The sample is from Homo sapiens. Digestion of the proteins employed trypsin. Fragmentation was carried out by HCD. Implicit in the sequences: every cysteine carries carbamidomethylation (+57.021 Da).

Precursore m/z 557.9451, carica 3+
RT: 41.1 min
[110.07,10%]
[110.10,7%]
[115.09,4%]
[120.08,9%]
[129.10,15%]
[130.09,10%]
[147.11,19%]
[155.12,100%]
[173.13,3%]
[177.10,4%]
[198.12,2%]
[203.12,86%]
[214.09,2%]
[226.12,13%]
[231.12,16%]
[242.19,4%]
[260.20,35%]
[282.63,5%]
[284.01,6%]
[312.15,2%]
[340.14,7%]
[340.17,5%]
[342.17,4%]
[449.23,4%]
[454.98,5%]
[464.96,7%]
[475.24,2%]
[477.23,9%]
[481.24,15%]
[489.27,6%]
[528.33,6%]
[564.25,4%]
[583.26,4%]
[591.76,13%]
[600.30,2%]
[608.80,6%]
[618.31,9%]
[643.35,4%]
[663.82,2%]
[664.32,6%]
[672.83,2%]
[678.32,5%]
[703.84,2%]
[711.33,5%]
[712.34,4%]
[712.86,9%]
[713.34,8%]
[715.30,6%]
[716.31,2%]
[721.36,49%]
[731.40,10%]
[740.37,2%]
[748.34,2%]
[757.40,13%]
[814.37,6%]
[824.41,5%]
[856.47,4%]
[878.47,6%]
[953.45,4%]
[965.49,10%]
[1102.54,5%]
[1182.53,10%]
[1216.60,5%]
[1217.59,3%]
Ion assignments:
ion	m/z
y1	147.11
y2	260.20
y4	489.27
y5	618.31
y6	731.40
y7	878.47
y8	965.49
y10	1216.60
y10^2	608.80
y11^2	672.83
y12^2	721.36
y12^3	481.24
b2	231.12
y1-H2O	129.10
y1-NH3	130.09
y2-H2O	242.19
y5-H2O	600.30
y11-H2O^2	663.82
y11-NH3^2	664.32
a2	203.12
internal PQ-CO	198.12
internal PQ	226.12
internal PQNH	477.23
internal PQNHS	564.25
imm(H)	110.07
imm(F)	120.08
Putative peptide: VMPQNHSFLENDLK
Conf.: near certain
Other contenders: n/a
Monoisotopic mass: 1670.8086 Da
Intensity explained: 55%
Backbone bonds with an ion: 10 of 13
Observed mass: 1670.813 Da
Residues the ladder does not order: V1-M2, N5-H6, N11-D12